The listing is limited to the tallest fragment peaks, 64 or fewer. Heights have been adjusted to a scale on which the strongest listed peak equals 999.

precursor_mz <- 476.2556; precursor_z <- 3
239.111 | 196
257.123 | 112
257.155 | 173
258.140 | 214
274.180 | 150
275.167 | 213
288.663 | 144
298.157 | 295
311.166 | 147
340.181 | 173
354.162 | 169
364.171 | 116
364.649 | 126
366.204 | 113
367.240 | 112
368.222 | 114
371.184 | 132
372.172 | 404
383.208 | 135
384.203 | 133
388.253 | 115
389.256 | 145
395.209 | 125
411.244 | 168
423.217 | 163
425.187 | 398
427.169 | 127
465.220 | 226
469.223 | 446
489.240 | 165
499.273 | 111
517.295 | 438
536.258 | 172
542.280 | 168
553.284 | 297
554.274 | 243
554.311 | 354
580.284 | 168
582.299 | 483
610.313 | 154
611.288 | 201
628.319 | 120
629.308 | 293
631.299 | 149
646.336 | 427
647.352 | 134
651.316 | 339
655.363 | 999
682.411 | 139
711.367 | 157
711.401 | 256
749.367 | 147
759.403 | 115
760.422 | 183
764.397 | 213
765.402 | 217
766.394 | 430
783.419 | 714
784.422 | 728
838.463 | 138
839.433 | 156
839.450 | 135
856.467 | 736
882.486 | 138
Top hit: QQWKPIEELQK [secure]
Modifications: none; Chemical formula: C65H103N17O19; Monoisotopic mass: 1425.7616 Da; Mass error: -11.6 ppm; Matched intensity: 37%; Backbone bonds with an ion: 6 of 10; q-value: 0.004
Ions assigned:
m/z 856.47: y7
m/z 469.22: internal PIEE
m/z 517.30: y4
m/z 646.34: y5
m/z 372.17: internal IEE
m/z 425.19: b3-H2O
m/z 651.32: b5-NH3
m/z 553.28: b4-H2O
m/z 629.31: y5-NH3
m/z 554.27: b4-NH3
m/z 258.14: y2-NH3
m/z 275.17: y2
m/z 764.40: b6-NH3
m/z 239.11: b2-H2O
m/z 354.16: internal IEE-H2O
m/z 838.46: y7-H2O
m/z 839.45: y7-NH3
m/z 628.32: y5-H2O
m/z 388.25: y3
m/z 257.12: b2

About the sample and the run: Digestion was done with trypsin. Acquired on timsTOF Pro.